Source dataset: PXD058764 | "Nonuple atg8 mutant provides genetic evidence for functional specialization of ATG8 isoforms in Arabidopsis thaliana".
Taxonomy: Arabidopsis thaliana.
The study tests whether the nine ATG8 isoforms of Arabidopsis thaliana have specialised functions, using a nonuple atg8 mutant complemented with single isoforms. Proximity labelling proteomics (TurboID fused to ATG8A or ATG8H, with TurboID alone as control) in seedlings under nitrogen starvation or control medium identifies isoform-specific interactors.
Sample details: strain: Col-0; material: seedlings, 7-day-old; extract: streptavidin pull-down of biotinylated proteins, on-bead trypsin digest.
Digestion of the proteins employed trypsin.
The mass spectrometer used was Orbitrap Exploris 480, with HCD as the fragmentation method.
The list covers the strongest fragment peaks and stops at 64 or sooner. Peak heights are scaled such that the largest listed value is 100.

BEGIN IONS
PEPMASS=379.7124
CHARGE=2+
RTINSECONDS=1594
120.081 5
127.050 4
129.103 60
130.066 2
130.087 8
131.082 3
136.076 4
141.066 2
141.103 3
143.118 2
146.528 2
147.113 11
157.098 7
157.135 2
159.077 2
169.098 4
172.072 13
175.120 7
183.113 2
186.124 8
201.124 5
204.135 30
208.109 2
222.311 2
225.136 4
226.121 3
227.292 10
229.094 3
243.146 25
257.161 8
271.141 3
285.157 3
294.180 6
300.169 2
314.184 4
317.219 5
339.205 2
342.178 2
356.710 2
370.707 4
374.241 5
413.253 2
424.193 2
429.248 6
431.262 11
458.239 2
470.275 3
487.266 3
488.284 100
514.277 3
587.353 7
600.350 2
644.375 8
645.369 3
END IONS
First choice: GGGVGGGIGK - confident, 99%
Modifications: none; Formula: C31H55N11O11; Precursor error: +2.6 ppm; Bond coverage: 8 of 9; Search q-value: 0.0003; From protein: Transmembrane protein (KRATOS, Q9LW52); Residues whose order the peaks leave open: none
Peak annotations: y1 = 147.113; y2 = 204.135; y3 = 317.219; y4 = 374.241; y5 = 431.262; y6 = 488.284; y7 = 587.353; y7 2+ = 294.180; y8 = 644.375; b3 = 172.072; b4 = 271.141; y1-H2O = 129.103; y1-NH3 = 130.087; y2-H2O = 186.124; b7-H2O = 424.193; a4 = 243.146; precursor-H2O 2+ = 370.707; GV internal = 157.098; GGGI internal = 285.157